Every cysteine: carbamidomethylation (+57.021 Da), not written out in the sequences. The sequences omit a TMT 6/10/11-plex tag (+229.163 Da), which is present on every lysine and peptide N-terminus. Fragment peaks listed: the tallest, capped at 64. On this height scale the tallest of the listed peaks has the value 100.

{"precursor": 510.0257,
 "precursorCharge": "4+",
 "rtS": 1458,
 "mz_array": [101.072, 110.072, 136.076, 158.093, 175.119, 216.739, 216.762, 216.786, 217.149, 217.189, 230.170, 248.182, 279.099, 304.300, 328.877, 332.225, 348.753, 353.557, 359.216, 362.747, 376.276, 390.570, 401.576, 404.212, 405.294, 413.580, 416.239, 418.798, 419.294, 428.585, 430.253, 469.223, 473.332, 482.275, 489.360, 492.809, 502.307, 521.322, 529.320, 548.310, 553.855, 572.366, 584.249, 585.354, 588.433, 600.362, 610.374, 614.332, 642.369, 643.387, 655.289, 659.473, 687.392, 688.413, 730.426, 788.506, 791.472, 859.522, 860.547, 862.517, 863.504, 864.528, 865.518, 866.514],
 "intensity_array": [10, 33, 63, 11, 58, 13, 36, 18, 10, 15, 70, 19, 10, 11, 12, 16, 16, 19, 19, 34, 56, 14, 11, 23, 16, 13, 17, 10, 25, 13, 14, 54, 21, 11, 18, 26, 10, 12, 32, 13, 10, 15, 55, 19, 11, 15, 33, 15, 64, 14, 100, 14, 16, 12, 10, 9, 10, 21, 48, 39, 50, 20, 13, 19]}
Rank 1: KHIM(ox)GQNVADYMR (prob. 0.99)
Elemental formula: C82[13C]8H147N23[15N]2O24S2
Monoisotopic mass: 2036.0701 Da
Precursor mass error: +1.7 ppm
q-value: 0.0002
Order taken from the database: K1-H2, Y11-M12
Fragment ions: 175.119: y1 +R | 469.223: y3 +YM | 584.249: y4 +D | 655.289: y5 +A | 362.747: b2²⁺ +KH | 419.294: b3²⁺ +I | 492.809: b4²⁺ +M(ox) | 328.877: b4³⁺ | 521.322: b5²⁺ +G | 585.354: b6²⁺ +Q | 390.570: b6³⁺ | 642.369: b7²⁺ +N | 428.585: b7³⁺ | 158.093: y1-NH3 | 101.072: Q immonium | 110.072: H immonium | 136.076: Y immonium | 230.170: cleaved tag

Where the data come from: Species of origin: Rattus norvegicus. Experimental condition: material: adenohypophysis; multiplexed conditions: negative control and GnRH (gonadorelin) treated. Cleaved with trypsin. Instrument: Q Exactive HF (fragmentation by HCD).